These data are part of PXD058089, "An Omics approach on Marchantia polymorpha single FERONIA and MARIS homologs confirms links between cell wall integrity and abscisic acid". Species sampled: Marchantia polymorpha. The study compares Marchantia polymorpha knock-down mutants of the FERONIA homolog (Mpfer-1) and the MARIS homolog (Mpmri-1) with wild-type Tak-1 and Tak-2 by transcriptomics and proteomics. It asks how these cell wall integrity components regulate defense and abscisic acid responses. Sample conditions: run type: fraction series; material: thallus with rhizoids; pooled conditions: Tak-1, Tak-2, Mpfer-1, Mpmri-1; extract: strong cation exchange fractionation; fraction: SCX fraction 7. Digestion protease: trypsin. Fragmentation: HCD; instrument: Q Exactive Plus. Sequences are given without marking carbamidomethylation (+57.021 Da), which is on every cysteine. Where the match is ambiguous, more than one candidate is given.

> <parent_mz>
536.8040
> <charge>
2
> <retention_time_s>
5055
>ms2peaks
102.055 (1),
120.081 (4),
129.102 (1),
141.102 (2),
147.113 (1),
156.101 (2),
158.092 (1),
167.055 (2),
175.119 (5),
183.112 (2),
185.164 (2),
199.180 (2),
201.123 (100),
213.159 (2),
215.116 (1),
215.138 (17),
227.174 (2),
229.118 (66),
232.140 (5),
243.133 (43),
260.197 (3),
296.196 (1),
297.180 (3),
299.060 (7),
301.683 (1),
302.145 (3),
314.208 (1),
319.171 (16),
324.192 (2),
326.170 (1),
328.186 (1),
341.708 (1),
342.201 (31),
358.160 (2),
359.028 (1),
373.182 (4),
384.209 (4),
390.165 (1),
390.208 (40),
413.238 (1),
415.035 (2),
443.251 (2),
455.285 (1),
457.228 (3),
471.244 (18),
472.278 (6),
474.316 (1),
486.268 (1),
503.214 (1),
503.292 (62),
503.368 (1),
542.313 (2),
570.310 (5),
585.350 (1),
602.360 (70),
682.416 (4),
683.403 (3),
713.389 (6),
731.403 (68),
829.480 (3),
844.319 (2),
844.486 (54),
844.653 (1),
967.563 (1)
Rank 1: DILEVLASGR, probability 50%; or DILEVIASGR, probability 50%
These differ only by I and L, which have the same mass.
Observed mass: 1071.593 Da
Labelled peaks (best match): 102.055 E immonium, 158.092 y(1)-NH3, 175.119 y(1), 185.164 internal-VL-CO, 199.180 internal-IL-CO, 201.123 a(2), 213.159 internal-VL, 215.116 y(2)-NH3, 215.138 internal-LE-CO, 227.174 internal-IL, 229.118 b(2), 232.140 y(2), 243.133 internal-LE, 301.683 y(6)++, 302.145 y(3)-NH3, 314.208 a(3), 319.171 y(3), 324.192 b(3)-H2O, 342.201 b(3), 373.182 y(4)-NH3, 390.208 y(4), 413.238 internal-EVLA, 443.251 a(4), 455.285 internal-ILEV, 471.244 b(4), 486.268 y(5)-NH3, 503.292 y(5), 542.313 a(5), 570.310 b(5), 602.360 y(6), 713.389 y(7)-H2O, 731.403 y(7), 844.486 y(8)